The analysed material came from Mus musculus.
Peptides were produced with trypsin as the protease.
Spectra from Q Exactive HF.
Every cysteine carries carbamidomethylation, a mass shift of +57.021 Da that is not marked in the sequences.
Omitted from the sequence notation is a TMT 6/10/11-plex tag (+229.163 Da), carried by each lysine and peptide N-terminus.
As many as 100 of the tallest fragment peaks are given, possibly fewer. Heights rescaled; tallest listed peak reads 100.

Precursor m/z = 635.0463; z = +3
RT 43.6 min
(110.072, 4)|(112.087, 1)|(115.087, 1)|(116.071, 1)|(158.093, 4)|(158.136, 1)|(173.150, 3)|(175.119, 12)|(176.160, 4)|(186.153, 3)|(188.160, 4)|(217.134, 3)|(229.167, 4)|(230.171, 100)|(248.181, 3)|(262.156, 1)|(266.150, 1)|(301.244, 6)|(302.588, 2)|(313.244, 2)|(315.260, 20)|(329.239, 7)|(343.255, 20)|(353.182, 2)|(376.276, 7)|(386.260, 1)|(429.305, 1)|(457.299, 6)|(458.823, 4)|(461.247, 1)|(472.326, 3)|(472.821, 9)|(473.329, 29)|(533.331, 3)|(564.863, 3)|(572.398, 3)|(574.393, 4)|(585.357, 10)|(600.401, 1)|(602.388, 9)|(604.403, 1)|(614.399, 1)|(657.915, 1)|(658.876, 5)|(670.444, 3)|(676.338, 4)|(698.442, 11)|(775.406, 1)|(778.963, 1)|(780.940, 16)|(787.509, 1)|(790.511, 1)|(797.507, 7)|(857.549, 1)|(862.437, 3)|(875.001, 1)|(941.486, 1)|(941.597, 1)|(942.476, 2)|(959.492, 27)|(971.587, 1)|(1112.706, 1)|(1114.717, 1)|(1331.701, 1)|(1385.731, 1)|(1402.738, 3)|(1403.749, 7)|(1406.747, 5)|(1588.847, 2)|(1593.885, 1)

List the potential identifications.
LPFKPSVSQNATR - 0.99

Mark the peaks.
- 175.119: y1+ +R
- 461.247: y4+ +NAT
- 676.338: y6+ +SQ
- 775.406: y7+ +V
- 862.437: y8+ +S
- 959.492: y9+ +P
- 658.876: y10++ +K
- 780.940: y12++ +PF
- 343.255: b1+ +L
- 472.821: b4++ +PFK
- 564.863: b6++ +PS
- 614.399: b7++ +V
- 657.915: b8++ +S
- 778.963: b10++ +QN
- 158.093: y1-NH3+
- 941.486: y9-H2O+
- 315.260: a1+
- 602.388: internal PFK
- 112.087: immonium R-NH3
- 230.171: tag ion
Looks chimeric with: VQQLVPK, 2+, precursor 635.42. Ions: y1+ 376.276, b2+ 457.299, y2+ 473.329, y3+ 572.398, b3+ 585.357, b4+ 698.442, b5+ 797.507, y6+ 941.597